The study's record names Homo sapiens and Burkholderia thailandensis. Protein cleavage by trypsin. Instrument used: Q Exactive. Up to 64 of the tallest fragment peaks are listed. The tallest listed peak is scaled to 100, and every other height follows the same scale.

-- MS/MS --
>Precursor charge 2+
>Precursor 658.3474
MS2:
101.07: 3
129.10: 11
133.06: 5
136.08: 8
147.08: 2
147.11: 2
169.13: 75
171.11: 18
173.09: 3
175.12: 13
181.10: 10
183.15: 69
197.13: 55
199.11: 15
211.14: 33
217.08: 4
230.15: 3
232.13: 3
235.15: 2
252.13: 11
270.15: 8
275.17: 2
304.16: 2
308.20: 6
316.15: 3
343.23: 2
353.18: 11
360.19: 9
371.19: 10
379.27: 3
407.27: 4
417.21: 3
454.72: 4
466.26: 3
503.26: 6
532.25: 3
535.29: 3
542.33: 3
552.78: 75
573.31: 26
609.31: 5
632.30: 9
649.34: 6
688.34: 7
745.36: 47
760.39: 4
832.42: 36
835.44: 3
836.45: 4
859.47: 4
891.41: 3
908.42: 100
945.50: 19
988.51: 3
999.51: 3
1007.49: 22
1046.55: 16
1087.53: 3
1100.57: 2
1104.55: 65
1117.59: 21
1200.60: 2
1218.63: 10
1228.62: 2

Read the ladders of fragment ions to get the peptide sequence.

Charge 2+ and m/z 658.3474 put the neutral mass of the precursor at 1314.680 Da.

Reading the y ions from the C-terminus, with water plus a proton (19.018) as the start:
y1 175.12: +156.10 = R
y2 304.16: +129.04 = E
y4 503.26: +199.10 = a gap consistent with A + Q
y5 632.30: +129.04 = E
y7 832.42: +200.12 = a gap consistent with L/I + S, or T + V
y8 945.50: +113.08 = L/I
y9 1046.55: +101.05 = T
y10 1117.59: +71.04 = A
y11 1218.63: +101.04 = T
MH+ - last y ion: 97.06 = P

In the b series, reading runs from the N-terminus and begins at a proton (1.007):
b2 199.11: +198.10 = a gap consistent with P + T
b3 270.15: +71.04 = A
b4 371.19: +101.04 = T

Sequence with mass gaps: PTATL[200.12]E[199.10]ER. Read L as L or I.

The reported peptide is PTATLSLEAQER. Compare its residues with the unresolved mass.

200.12 = SL (calculated 200.116)
199.10 = AQ (calculated 199.096)
Whole peptide: calculated 1314.678 Da, measured 1314.680.

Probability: 99%
Matched peaks:
  101.07 immonium Q
  171.11 a2
  175.12 y1
  181.10 b2-H2O
  199.11 b2
  252.13 b3-H2O
  270.15 b3
  304.16 y2
  353.18 b4-H2O
  371.19 b4
  503.26 y4
  632.30 y5
  649.34 prec-H2O²⁺
  832.42 y7
  945.50 y8
  1046.55 y9
  1100.57 y10-NH3
  1117.59 y10
  1218.63 y11
Looks chimeric with: PLPVYGDGQNVR (2+, m/z 657.84): b2 211.14, b3 308.20, b4 407.27, y5 573.31, y6 688.34, y7 745.36, y8 908.42, y9 1007.49, y10 1104.55